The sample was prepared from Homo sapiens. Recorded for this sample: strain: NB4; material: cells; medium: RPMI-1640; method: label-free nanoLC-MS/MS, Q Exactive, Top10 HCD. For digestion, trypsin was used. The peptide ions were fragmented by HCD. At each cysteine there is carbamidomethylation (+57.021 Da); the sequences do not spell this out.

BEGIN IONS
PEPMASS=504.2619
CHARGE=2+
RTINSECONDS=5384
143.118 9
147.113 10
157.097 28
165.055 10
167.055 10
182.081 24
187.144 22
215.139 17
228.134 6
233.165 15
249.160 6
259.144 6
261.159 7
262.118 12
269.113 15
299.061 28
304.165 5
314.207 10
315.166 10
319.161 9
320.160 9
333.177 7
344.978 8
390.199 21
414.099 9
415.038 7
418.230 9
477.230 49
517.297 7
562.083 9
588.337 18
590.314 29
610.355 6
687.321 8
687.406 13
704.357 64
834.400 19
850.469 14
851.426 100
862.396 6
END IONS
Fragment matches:
  147.113 y1 +K
  333.177 y3 +GE
  390.199 y4 +G
  477.230 y5 +S
  590.314 y6 +L
  704.357 y7 +N
  851.426 y8 +F
  157.097 b1 +(carb)-I
  304.165 b2 +F
  315.166 y3-H2O
  834.400 y8-NH3
  228.134 internal NL
  262.118 internal FN
Proposed sequence: (carb)-IFNLSGGEK [very high, 99%]
PTMs: carbamylation on the N-terminus; Calculated mass: 1006.5084 Da; Matched intensity: 54%; Observed mass: 1006.509 Da